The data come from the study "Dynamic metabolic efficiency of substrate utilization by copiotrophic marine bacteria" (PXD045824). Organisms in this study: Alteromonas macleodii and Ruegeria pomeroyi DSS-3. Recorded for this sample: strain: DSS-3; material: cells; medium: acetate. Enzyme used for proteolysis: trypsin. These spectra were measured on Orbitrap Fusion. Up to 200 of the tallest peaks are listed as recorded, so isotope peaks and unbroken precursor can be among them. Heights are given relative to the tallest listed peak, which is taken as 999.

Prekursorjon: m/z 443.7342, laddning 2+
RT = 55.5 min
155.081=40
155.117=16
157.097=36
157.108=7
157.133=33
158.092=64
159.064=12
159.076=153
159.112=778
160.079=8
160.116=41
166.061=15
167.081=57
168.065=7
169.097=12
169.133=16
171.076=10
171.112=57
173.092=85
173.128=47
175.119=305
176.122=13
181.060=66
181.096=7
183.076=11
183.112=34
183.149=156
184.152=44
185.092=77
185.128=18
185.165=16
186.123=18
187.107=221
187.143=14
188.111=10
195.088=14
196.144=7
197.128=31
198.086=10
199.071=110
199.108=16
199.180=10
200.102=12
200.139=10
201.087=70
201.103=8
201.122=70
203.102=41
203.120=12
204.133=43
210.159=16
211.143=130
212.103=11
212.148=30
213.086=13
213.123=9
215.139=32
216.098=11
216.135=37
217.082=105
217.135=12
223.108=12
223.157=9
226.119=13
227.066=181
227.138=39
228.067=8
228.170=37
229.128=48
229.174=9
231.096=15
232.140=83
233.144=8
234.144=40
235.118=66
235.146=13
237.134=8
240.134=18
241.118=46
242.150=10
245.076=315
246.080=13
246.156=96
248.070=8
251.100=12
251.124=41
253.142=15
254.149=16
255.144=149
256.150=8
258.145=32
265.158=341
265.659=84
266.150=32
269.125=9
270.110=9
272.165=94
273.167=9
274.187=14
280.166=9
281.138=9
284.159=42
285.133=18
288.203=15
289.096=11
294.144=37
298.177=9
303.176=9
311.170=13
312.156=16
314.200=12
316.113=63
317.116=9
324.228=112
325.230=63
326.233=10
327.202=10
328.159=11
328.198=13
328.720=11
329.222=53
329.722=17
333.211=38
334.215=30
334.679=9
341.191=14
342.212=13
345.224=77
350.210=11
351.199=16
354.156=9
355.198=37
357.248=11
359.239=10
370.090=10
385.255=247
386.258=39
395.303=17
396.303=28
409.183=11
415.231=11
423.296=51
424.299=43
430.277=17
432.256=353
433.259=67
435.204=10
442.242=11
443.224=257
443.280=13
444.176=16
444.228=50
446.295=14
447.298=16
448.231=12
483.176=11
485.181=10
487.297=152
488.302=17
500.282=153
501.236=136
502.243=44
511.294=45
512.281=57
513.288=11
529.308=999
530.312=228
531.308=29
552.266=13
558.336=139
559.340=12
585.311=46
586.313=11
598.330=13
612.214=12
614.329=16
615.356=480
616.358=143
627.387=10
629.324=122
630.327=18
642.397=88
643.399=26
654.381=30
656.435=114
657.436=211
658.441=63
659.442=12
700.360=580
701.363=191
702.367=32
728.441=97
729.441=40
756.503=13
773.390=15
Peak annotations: [(529.308, "y5"), (432.256, "y4"), (265.158, "y5^2"), (245.076, "b2"), (175.119, "y1"), (530.312, "y5 iso1"), (227.066, "b2-H2O"), (217.082, "a2"), (246.156, "y2"), (642.397, "y6"), (265.659, "y5^2 iso1"), (345.224, "y3"), (433.259, "y4 iso1"), (158.092, "y1-NH3"), (512.281, "y5-NH3"), (229.128, "y2-NH3"), (511.294, "y5-H2O"), (284.159, "internal PSV"), (355.198, "internal PSVA"), (266.150, "internal PSV-H2O"), (258.145, "internal SVA"), (643.399, "y6 iso1"), (240.134, "internal SVA-H2O"), (176.122, "y1 iso1"), (328.198, "y3-NH3"), (246.080, "b2 iso1"), (513.288, "y5-NH3 iso1"), (415.231, "y4-NH3"), (298.177, "internal LPS"), (280.166, "internal LPS-H2O"), (228.067, "b2-H2O iso1"), (157.108, "y1-H2O")]
Shortlist:
1) EDLPSVAR [0.99]
Elemental formula: C37H63N11O14
Monoisotopic mass: 885.4556 Da
Error: -2.0 ppm
Matched intensity: 31%
Cleavages seen: 6 of 7
Protein: AAA+ ATPase domain-containing protein (SPO2680, Q5LQ16)
Residues: 117-124
Species: Ruegeria pomeroyi
Neutral mass: 885.454 Da